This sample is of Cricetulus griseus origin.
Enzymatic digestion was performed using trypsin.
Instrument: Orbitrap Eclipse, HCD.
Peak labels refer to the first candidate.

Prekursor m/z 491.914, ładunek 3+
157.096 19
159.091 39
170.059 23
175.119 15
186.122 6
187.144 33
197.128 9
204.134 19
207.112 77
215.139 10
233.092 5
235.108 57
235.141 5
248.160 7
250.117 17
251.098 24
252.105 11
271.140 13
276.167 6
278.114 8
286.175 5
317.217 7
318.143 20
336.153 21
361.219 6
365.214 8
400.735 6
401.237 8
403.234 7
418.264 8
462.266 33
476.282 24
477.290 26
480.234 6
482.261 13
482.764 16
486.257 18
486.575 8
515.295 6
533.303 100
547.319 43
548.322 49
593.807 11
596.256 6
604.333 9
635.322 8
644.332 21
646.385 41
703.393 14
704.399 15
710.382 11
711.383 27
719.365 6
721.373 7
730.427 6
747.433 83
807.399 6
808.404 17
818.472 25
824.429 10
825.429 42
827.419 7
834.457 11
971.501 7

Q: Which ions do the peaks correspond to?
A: 204.134 y2 +GK; 317.217 y3 +L; 418.264 y4 +T; 747.433 y7 +DTL; 834.457 y8 +S; 971.501 y9 +H; 486.257 y9++; 593.807 y11++ +SQ; 644.332 y12++ +T; 186.122 y2-H2O; 401.237 y4-NH3; 365.214 y7-H2O++; 635.322 y12-H2O++; 159.091 imm(W)

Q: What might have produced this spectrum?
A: WTSQHSDTLTLGK
Conf.: almost certain
Likely co-fragmented peptide: GVNYASITR, 2+, precursor 490.76. Ions: 157.096 b2; 175.119 y1; 271.140 b3; 276.167 y2; 476.282 y4; 547.319 y5; 710.382 y6; 824.429 y7